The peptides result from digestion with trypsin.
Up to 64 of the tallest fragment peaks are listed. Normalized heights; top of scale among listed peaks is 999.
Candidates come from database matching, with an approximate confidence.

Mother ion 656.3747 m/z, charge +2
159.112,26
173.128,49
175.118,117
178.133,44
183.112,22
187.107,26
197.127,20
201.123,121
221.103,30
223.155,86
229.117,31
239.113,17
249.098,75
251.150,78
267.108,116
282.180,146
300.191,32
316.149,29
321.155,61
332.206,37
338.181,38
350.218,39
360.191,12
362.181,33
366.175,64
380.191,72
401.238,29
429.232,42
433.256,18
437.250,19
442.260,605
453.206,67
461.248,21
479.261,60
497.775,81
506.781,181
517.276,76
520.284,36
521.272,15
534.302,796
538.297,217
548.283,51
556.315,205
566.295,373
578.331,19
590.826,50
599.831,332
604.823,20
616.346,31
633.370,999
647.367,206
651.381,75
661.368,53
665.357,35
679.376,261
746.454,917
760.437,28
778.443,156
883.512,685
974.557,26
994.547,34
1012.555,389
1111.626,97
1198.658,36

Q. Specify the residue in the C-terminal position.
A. R (arginine).

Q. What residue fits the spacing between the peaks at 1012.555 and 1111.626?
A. The separation is 99.071, consistent with valine (V) at residue mass 99.068.

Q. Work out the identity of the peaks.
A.
m/z 633.370: y5
m/z 746.454: y6
m/z 534.302: y4
m/z 883.512: y7
m/z 442.260: y7^2+
m/z 1012.555: y8
m/z 566.295: b5
m/z 599.831: y10^2+
m/z 679.376: b6
m/z 538.297: a5
m/z 647.367: precursor-18^2+
m/z 556.315: y9^2+
m/z 506.781: y8^2+
m/z 778.443: b7
m/z 282.180: b3-18
m/z 201.123: b2
m/z 175.118: y1
m/z 267.108: int. EH
m/z 1111.626: y9
m/z 223.155: int. HI-28
m/z 497.775: y8-18^2+
m/z 251.150: int. HI
m/z 517.276: y4-17
m/z 651.381: a6
m/z 249.098: int. EH-18
m/z 380.191: int. EHI
m/z 453.206: int. SVEH
m/z 366.175: int. VEH
m/z 321.155: y2-17
m/z 479.261: int. VEHI
m/z 661.368: b6-18
m/z 548.283: b5-18
m/z 590.826: y10-18^2+
m/z 173.128: a2
m/z 429.232: b4
m/z 350.218: int. HIV
m/z 338.181: y2
m/z 1198.658: y10
m/z 994.547: y8-18
m/z 362.181: int. EHI-18
m/z 300.191: b3
m/z 229.117: int. VE
m/z 616.346: y5-17
m/z 316.149: int. SVE
m/z 401.238: a4
m/z 760.437: b7-18
m/z 159.112: int. SV-28
m/z 187.107: int. SV
m/z 974.557: b9
m/z 183.112: b2-18
m/z 197.127: int. VP
m/z 437.250: y3
m/z 239.113: int. EH-28
m/z 360.191: int. PVY

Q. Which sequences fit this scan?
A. LSVEHIVPVYR, probability 99%

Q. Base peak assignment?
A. m/z 633.370 is identified as y5, representing the last 5 residues (VPVYR), charge 1+.